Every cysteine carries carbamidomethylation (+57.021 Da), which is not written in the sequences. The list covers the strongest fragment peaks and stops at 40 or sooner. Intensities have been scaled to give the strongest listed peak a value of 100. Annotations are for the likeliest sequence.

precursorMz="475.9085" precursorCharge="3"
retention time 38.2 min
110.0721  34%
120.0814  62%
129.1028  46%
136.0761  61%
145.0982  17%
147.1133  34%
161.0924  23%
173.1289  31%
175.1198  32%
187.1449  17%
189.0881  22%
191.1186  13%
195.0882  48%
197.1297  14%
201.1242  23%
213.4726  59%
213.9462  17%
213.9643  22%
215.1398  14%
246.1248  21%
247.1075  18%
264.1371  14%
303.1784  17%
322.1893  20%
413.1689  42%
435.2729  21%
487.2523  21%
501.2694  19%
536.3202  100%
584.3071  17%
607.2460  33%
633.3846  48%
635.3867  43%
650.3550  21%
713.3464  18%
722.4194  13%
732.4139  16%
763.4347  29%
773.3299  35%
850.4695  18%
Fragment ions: H immonium 110.07; F immonium 120.08; y1 175.12; b2 195.09; y2 322.19; internal PAED 413.17; y3 435.27; y4 536.32; b6 607.25; y5 635.39; y6 722.42; b8-H2O 773.33
ID: GHPAEDPSVTLFR
Reliability: confident, 99%
Mods: none
Chemical formula: C63H96N18O20
Calculated monoisotopic mass: 1424.7048 Da
Error: -0.8 ppm
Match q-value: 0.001
From protein: Aminoacylase-1 isoform X1 (acy1, A0AC58IDX9)
Residues: 24-36
Observed mass: 1424.704 Da
Stretches of unproven order: G1-H2, P3-D6

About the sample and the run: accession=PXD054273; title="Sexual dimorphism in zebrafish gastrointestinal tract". The sample comes from Danio rerio. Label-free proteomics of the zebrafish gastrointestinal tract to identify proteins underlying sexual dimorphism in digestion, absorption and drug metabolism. Sample conditions: material: gastrointestinal tract. Protease used: trypsin. Acquired on Q Exactive HF with HCD.